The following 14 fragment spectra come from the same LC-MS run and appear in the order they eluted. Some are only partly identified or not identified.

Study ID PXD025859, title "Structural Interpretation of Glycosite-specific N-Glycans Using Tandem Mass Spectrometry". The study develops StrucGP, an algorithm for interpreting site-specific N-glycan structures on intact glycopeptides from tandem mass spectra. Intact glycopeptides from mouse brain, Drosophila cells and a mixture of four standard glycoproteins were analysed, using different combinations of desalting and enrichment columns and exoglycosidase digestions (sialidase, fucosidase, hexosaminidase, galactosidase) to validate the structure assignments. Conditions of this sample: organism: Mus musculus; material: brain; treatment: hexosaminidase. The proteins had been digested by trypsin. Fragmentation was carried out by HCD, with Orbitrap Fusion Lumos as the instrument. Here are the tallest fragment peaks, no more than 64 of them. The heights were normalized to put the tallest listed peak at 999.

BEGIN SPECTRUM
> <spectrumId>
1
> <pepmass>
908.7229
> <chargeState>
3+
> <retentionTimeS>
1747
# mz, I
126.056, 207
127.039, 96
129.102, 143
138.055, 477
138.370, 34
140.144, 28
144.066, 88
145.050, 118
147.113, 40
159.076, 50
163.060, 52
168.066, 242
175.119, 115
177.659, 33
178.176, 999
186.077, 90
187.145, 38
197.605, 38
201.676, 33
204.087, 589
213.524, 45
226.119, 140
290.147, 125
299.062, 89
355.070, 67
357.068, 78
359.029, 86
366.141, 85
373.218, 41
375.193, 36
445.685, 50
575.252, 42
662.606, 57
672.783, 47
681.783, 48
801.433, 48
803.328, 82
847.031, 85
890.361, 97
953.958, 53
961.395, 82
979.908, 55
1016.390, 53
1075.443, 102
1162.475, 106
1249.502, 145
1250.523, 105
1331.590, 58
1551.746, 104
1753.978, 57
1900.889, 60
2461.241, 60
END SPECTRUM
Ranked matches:
1. GEPQYSSHSSSNTLSSNASSSHSDDR [fairly high]
Peak annotations: 159.08 (a2), 175.12 (y1), 290.15 (y2), 445.69 (y8(2+)), 575.25 (b5), 672.78 (b13-H2O(2+)), 681.78 (b13(2+)), 803.33 (y7), 890.36 (y8), 961.40 (y9), 979.91 (y19-NH3(2+)), 1075.44 (y10), 1162.48 (y11), 1249.50 (y12)

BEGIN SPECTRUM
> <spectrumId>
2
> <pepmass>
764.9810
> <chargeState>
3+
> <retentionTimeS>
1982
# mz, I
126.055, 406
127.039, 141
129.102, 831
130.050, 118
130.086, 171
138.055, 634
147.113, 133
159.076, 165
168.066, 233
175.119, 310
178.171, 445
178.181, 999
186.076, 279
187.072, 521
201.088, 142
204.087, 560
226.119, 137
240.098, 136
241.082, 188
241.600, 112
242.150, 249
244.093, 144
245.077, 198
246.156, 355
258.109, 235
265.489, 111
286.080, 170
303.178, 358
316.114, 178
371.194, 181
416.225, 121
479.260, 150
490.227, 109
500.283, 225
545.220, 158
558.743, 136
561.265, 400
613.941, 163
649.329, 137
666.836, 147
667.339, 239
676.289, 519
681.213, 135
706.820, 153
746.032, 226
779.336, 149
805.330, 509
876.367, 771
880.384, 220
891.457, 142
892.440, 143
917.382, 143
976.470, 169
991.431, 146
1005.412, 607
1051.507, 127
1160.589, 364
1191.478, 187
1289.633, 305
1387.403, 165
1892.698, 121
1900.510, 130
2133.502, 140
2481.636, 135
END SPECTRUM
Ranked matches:
1. IKEDGDEEGEGEEAEDEEQR [fairly high]
Protein's organism: Mus musculus
Peak annotations: 175.12 (y1), 244.09 (internal GEG), 303.18 (y2), 316.11 (internal EEG), 561.27 (y4), 676.29 (y5), 805.33 (y6), 876.37 (y7), 1005.41 (y8), 1191.48 (y10)

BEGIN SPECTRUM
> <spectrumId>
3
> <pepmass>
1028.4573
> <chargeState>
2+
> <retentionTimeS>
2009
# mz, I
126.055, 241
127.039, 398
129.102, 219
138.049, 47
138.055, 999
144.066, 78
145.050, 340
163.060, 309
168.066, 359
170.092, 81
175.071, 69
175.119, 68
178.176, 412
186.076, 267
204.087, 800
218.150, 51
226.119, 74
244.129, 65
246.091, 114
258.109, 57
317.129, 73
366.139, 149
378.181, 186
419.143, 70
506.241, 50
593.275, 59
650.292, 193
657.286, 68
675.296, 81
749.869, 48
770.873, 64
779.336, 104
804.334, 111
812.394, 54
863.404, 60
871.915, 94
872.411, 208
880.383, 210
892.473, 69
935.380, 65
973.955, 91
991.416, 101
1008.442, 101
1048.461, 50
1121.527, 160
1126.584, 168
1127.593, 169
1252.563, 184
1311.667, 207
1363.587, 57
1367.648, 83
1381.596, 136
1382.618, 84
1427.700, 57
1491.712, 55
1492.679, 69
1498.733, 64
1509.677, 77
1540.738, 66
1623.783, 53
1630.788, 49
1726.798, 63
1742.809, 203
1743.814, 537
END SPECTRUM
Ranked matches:
1. SSEDKQEMLQTEGSQC(+57.02)AK [high]
Protein's organism: Mus musculus
Peak annotations: 129.10 (y1-H2O), 175.07 (b2), 218.15 (y2), 378.18 (y3), 419.14 (b4), 506.24 (y4), 593.28 (y5), 650.29 (y6), 657.29 (b6-H2O), 675.30 (b6), 779.34 (y7), 804.33 (b7), 880.38 (y8), 935.38 (b8), 991.42 (y9-NH3), 1008.44 (y9), 1048.46 (b9), 1121.53 (y10), 1252.56 (y11), 1363.59 (y12-H2O), 1381.60 (y12), 1509.68 (y13)

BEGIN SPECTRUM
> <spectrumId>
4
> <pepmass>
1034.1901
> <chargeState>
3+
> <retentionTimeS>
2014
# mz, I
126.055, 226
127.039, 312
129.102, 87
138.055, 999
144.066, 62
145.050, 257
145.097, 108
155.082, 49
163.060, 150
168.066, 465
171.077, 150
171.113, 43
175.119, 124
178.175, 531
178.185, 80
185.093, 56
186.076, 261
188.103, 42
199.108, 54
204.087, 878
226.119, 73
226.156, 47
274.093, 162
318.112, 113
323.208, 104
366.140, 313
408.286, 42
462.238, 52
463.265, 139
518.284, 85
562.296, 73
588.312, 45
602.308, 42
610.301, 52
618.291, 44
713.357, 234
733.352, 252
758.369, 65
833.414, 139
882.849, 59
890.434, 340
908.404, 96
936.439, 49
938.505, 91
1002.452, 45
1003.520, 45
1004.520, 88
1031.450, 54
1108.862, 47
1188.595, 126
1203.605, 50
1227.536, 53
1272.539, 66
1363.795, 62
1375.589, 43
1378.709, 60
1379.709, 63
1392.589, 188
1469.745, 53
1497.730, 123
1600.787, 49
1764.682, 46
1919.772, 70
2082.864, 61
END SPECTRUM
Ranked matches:
1. GSPTPSGTRPTTGQATPQSQQPPKPPEQSR [low]
Peak annotations: 175.12 (y1), 518.28 (y9(2+)), 713.36 (y6), 938.51 (y8), 1378.71 (y12), 1379.71 (y26(2+)), 1469.75 (y28-H2O(2+)), 1497.73 (b16)

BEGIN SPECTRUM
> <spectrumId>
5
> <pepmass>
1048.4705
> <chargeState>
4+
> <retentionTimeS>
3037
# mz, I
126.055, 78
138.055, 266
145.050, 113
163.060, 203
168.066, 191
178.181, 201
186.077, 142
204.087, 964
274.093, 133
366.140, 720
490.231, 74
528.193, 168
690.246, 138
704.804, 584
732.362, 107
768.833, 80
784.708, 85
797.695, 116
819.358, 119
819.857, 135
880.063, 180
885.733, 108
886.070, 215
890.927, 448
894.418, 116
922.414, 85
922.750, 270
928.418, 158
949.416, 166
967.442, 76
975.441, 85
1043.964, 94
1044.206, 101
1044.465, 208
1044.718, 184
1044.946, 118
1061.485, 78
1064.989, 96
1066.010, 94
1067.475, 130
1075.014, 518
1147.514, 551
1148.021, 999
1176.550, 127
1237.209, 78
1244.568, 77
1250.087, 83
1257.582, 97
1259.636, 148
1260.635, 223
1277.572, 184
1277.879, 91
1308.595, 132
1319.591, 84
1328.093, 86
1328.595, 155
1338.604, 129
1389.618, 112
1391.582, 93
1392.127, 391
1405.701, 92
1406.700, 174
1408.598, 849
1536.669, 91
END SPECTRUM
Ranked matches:
1. KPGYIHGGAASTTHGDMVPEDGDPYTQPEDGNYENESVR [low]
Peak annotations: 490.23 (internal PYTQ), 704.80 (y12(2+)), 768.83 (y13(2+)), 797.70 (b24(3+)), 819.36 (y14(2+)), 819.86 (y14(2+)+i), 885.73 (b26(3+)), 886.07 (b26(3+)+i), 890.93 (b18(2+)), 928.42 (b27(3+)), 949.42 (y16(2+)), 1043.96 (prec-H2O(4+)), 1044.21 (prec-NH3(4+)), 1044.47 (prec-NH3(4+)+i), 1044.72 (prec-NH3(4+)+2i), 1061.49 (b21(2+)), 1067.48 (y9), 1147.51 (b23(2+)), 1148.02 (b23(2+)+i), 1277.57 (b25(2+)), 1319.59 (b26-NH3(2+)), 1328.09 (b26(2+)), 1328.60 (b26(2+)+i), 1391.58 (y12-NH3), 1392.13 (b27(2+)), 1408.60 (y12), 1536.67 (y13)

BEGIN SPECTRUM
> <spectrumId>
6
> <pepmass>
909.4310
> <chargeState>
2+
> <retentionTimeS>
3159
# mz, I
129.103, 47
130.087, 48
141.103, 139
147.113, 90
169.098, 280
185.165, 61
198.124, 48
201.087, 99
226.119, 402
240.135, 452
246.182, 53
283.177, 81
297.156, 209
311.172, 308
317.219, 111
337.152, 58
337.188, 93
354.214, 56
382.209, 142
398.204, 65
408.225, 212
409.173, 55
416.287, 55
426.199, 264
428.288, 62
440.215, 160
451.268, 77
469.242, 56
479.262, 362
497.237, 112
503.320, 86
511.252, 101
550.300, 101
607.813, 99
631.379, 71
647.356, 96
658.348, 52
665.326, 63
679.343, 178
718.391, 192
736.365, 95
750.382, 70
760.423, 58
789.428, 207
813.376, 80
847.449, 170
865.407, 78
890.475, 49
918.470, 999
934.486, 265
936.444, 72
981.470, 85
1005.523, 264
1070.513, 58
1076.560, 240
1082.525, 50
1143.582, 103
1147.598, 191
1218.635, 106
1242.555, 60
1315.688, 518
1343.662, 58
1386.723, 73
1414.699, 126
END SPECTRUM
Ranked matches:
1. VIEAYC(+57.02)TSASFQQGTR [fairly high]
Protein's organism: Mus musculus
Peak annotations: 185.17 (a2), 736.37 (y6), 981.47 (y9), 1082.53 (y10), 1242.56 (y11)

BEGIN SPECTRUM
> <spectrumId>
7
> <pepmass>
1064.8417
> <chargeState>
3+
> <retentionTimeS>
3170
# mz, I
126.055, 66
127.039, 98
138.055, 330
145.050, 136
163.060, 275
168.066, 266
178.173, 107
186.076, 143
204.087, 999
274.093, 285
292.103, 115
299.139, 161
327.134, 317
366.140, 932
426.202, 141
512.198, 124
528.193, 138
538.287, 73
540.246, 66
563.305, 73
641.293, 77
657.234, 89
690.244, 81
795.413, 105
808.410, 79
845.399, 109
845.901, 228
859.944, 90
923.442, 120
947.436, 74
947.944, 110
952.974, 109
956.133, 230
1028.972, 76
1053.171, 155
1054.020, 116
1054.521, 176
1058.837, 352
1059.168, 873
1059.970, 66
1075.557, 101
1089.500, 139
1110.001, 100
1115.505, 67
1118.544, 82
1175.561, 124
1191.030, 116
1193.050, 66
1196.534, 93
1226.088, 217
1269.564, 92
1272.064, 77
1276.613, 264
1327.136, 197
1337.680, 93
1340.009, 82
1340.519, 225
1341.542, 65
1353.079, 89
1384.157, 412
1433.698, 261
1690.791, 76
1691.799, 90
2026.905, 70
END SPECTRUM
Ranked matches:
1. YYVNTTTNETTWERPSSSPGISASPGPHR [fairly high]
Protein's organism: Mus musculus
Peak annotations: 299.14 (a2), 327.13 (b2), 426.20 (b3), 538.29 (y11(2+)), 540.25 (b4), 563.31 (y5), 641.29 (b5), 795.41 (y16(2+)), 808.41 (y8), 952.97 (y18(2+)), 956.13 (y27(3+)), 1054.02 (y20(2+)), 1054.52 (y20(2+)+i), 1058.84 (prec-H2O(3+)), 1059.17 (prec-NH3(3+)), 1075.56 (y11), 1118.54 (y21(2+)), 1175.56 (y22(2+)), 1193.05 (b21(2+)), 1226.09 (y23(2+)), 1276.61 (y24(2+)), 1327.14 (y25(2+)), 1384.16 (y26(2+))

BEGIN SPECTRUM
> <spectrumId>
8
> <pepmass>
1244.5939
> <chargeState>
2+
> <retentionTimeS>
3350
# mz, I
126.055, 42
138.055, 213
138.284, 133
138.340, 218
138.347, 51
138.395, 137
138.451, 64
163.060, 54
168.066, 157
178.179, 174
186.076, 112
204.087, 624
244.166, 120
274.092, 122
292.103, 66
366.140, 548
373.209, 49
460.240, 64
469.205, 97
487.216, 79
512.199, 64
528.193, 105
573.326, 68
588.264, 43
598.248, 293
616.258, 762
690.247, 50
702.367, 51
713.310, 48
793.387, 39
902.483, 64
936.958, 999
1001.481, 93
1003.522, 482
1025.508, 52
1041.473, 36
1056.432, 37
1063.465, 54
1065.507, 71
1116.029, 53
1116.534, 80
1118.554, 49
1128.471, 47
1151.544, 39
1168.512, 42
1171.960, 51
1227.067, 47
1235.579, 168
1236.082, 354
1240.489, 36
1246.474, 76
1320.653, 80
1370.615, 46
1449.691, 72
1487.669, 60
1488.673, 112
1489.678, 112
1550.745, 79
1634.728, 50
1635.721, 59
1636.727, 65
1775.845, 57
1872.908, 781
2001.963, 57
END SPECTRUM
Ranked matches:
1. EGATGAEPPQTETTSESLELSEPK [high]
Protein's organism: Mus musculus
Peak annotations: 244.17 (y2), 373.21 (y3), 460.24 (y4), 469.21 (b6-H2O), 487.22 (b6), 573.33 (y5), 588.26 (a7), 598.25 (b7-H2O), 616.26 (b7), 702.37 (y6), 713.31 (b8), 902.48 (y8), 936.96 (y17(2+)), 1001.48 (y18(2+)), 1065.51 (y20(2+)), 1116.03 (y21(2+)), 1116.53 (y21(2+)+i), 1118.55 (y10), 1151.54 (y22(2+)), 1168.51 (b12), 1235.58 (prec-H2O(2+)), 1236.08 (prec-NH3(2+)), 1320.65 (y12), 1370.62 (b14), 1449.69 (y13), 1550.75 (y14), 1775.85 (y16), 1872.91 (y17), 2001.96 (y18)

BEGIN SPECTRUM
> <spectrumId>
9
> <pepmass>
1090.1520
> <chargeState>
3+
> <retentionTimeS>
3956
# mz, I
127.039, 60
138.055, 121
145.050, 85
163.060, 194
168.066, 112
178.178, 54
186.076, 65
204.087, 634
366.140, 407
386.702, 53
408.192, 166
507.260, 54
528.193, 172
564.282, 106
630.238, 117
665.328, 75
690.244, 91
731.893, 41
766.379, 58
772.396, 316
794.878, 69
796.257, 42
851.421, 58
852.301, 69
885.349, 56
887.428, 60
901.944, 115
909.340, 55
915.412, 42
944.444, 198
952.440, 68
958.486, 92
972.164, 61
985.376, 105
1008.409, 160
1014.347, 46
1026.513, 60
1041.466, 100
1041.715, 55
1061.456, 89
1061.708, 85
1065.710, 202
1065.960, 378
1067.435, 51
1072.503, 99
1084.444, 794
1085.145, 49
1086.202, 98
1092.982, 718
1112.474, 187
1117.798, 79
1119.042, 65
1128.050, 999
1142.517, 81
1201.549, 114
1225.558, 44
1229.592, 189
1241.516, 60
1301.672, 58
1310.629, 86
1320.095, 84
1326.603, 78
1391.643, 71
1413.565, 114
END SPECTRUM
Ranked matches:
1. GEAGGEEPEEVPEEGLDEDVEQGDPSGDLQR [fairly high]
Protein's organism: Mus musculus
Peak annotations: 386.70 (y7(2+)), 630.24 (b7), 772.40 (y7), 887.43 (y8), 915.41 (y17(2+)), 944.44 (y9), 985.38 (b10), 1072.50 (y10), 1084.44 (b11), 1092.98 (y20(2+)), 1142.52 (y21(2+)), 1201.55 (y11), 1320.10 (y24(2+))

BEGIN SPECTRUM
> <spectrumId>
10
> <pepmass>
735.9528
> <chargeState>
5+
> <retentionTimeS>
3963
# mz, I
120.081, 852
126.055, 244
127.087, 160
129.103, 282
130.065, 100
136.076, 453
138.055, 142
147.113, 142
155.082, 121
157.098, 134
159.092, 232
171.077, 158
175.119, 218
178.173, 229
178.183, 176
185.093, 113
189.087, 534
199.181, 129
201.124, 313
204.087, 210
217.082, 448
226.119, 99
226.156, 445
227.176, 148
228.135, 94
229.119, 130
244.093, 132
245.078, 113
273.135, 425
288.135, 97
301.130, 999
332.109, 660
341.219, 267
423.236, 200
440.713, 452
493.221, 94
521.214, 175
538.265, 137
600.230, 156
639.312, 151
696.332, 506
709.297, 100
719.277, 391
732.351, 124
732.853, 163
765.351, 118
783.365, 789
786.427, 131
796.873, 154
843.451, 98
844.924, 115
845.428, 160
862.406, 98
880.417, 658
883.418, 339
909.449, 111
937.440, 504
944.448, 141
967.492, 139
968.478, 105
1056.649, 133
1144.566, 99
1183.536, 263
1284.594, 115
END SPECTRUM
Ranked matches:
1. SEDLSSGVPKPPAASILHSHSYSDEFGPSGTDFTR [fairly high]
Peak annotations: 120.08 (Imm-F), 127.09 (internal GP-CO), 129.10 (internal GV-CO), 136.08 (Imm-Y), 155.08 (internal GP), 157.10 (internal GV), 175.12 (y1), 185.09 (internal PS), 189.09 (a2), 199.18 (internal IL-CO), 201.12 (internal LS), 217.08 (b2), 226.16 (internal PK), 227.18 (internal IL), 229.12 (internal DL), 245.08 (internal ED), 332.11 (b3), 423.24 (y3), 440.71 (y8(2+)), 538.27 (y4), 639.31 (y5), 696.33 (y6), 732.35 (prec-H2O(5+)), 765.35 (y7-H2O), 783.37 (y7), 862.41 (y8-H2O), 880.42 (y8), 937.44 (y9)

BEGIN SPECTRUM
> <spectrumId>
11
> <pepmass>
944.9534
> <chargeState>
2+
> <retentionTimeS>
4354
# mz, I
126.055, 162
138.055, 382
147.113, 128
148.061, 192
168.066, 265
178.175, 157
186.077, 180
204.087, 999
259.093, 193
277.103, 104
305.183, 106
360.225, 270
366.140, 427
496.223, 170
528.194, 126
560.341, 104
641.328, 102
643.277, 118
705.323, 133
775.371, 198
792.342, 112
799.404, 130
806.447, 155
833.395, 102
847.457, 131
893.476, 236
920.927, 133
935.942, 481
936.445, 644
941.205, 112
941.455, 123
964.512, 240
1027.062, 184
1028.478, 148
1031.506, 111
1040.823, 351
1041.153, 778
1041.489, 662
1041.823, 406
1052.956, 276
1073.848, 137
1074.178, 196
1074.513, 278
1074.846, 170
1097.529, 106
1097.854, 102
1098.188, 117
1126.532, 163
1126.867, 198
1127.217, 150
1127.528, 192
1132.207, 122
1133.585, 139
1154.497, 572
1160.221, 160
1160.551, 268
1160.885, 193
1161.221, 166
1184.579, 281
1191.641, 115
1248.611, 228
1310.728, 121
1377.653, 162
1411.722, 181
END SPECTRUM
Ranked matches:
1. DFSGAGGIGVFSESSSVASK [fairly high]
Peak annotations: 147.11 (y1), 305.18 (y3), 705.32 (b8), 935.94 (prec-H2O(2+)), 936.45 (prec-NH3(2+)), 1184.58 (y12), 1411.72 (y15)

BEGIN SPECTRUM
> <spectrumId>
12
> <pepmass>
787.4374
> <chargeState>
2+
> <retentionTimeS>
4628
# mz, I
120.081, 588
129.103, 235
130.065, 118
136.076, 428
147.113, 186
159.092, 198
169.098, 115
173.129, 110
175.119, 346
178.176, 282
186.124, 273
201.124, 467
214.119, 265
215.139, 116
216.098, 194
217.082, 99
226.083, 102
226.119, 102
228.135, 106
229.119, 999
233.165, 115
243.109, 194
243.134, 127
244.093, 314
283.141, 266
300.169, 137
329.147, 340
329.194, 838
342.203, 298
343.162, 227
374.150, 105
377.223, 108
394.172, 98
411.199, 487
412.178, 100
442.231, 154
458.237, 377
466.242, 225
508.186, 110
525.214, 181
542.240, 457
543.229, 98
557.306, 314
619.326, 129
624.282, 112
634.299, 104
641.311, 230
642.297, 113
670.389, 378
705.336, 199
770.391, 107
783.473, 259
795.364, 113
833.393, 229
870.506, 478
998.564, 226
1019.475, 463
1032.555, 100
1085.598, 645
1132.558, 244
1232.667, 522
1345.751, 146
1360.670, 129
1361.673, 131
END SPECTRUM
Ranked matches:
1. VEIFSQSLLVEPGR [high]
Protein's organism: Mus musculus
Peak annotations: 120.08 (Imm-F), 175.12 (y1), 201.12 (a2), 215.14 (internal EI-CO), 216.10 (internal SQ), 229.12 (b2), 243.13 (internal EI), 329.19 (y3), 342.20 (b3), 458.24 (y4), 557.31 (y5), 670.39 (y6), 783.47 (y7), 870.51 (y8), 998.56 (y9), 1085.60 (y10), 1232.67 (y11), 1345.75 (y12)

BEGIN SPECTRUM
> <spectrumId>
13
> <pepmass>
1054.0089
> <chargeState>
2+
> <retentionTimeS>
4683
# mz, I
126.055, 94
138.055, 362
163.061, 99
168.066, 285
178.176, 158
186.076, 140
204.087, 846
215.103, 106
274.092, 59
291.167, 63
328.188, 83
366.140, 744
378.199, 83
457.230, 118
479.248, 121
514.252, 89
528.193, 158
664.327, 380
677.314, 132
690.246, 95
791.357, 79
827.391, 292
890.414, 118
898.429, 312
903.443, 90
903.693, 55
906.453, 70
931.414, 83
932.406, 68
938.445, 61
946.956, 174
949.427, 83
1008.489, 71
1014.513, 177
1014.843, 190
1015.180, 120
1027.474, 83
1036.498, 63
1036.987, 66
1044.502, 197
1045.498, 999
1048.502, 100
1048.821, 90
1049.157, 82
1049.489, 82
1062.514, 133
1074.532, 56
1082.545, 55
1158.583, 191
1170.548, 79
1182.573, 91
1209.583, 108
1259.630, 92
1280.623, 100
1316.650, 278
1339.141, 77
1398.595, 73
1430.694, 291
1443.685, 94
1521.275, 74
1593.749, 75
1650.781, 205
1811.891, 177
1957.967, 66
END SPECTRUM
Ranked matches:
1. DVLEGYNGTIFAYGQTSSGK [high]
Peak annotations: 215.10 (b2), 291.17 (y3), 328.19 (b3), 378.20 (y4), 457.23 (b4), 479.25 (y5), 514.25 (b5), 664.33 (y7), 677.31 (b6), 791.36 (b7), 827.39 (y8), 890.41 (y17(2+)), 898.43 (y9), 931.41 (b9-H2O), 932.41 (b9-NH3), 938.45 (y18-NH3(2+)), 946.96 (y18(2+)), 949.43 (b9), 1044.50 (b10-H2O), 1045.50 (y10), 1062.51 (b10), 1158.58 (y11), 1209.58 (b11), 1259.63 (y12), 1280.62 (b12), 1316.65 (y13), 1430.69 (y14), 1443.69 (b13), 1593.75 (y15), 1650.78 (y16)

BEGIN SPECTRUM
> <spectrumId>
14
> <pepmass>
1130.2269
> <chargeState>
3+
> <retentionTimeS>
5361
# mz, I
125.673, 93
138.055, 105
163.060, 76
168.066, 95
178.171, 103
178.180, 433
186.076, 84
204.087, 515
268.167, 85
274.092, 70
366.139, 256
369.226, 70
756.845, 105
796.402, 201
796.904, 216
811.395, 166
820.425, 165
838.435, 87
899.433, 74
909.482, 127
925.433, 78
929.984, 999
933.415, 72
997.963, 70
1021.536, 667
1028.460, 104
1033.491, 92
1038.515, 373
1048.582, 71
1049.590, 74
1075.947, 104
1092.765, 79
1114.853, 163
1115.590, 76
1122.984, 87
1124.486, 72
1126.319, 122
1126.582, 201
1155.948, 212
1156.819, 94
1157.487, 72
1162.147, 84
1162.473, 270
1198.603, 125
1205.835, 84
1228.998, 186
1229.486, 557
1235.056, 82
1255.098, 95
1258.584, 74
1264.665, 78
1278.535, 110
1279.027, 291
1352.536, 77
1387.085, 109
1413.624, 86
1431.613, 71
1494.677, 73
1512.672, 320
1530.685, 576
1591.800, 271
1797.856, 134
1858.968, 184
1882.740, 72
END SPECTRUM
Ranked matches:
1. AAPQAGSGSVC(+57.02)GETASVPGLPTEGSVPLPADFFSK [low]
Peak annotations: 268.17 (internal PGL), 796.40 (y15(2+)), 796.90 (y15(2+)+i), 811.40 (y7), 929.98 (y18(2+)), 1021.54 (y9), 1264.67 (y12), 1413.62 (b16-H2O), 1431.61 (b16), 1512.67 (b17-H2O), 1530.69 (b17), 1591.80 (y15), 1797.86 (b20), 1858.97 (y18)